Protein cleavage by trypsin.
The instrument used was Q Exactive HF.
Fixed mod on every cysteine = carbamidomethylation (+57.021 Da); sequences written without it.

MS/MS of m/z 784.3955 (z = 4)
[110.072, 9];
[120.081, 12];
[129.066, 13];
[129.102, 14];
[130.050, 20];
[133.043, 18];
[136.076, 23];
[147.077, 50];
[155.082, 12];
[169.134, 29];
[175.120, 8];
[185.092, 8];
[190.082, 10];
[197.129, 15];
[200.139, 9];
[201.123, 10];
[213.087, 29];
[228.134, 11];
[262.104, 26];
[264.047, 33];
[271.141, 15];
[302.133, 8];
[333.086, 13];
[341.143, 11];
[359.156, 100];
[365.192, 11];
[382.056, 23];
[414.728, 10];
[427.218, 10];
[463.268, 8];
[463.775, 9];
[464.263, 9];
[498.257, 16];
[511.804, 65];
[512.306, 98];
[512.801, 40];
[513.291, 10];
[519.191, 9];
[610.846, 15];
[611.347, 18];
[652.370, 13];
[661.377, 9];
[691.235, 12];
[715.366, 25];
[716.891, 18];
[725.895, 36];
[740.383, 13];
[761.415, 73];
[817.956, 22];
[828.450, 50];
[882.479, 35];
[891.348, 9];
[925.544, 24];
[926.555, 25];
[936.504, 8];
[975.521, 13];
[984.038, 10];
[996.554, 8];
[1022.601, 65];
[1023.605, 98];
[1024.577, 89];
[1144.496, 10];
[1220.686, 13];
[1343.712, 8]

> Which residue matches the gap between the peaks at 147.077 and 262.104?
Between the peaks lies a gap of 115.027, matching aspartate (D), for which the residue mass is 115.027.

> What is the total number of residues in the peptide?
Number of residues: 29.

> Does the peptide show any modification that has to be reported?
Yes, deamidation on N24.

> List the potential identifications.
  NIHVNHIPVPVTEALEVQGPVSLN[Deamidated]GCPDQ: 0.95

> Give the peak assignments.
y3 at 359.156, b9 at 1024.577, b14^2 at 761.415, y1 at 147.077, b7 at 828.450, b13^2 at 725.895, b16^2 at 882.479, int PV-CO at 169.134, int PD at 213.087, y2 at 262.104, b6 at 715.366, b15^2 at 817.956, y1-NH3 at 130.050, b11^2 13C at 611.347, b13-H2O^2 at 716.891, imm. C(cam) at 133.043, int PVTEA at 498.257, int PV at 197.129, b11^2 at 610.846, y1-H2O at 129.066, b11 at 1220.686, int N[Deamidated]GC at 333.086, b12-H2O^2 at 652.370, int GP at 155.082, y6 at 691.235, b2 at 228.134, b3 at 365.192, y3-H2O at 341.143, b7^2 at 414.728, y11 at 1144.496, int PVTE at 427.218, int VT at 201.123, b12^2 at 661.377, y4 at 519.191, imm. H at 110.072, b4 at 464.263, a2 at 200.139, y8 at 891.348, int TEA at 302.133, int PD-CO at 185.092

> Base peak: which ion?
The signal at m/z 359.156 corresponds to y3, namely the last 3 residues (PDQ), charge 1+.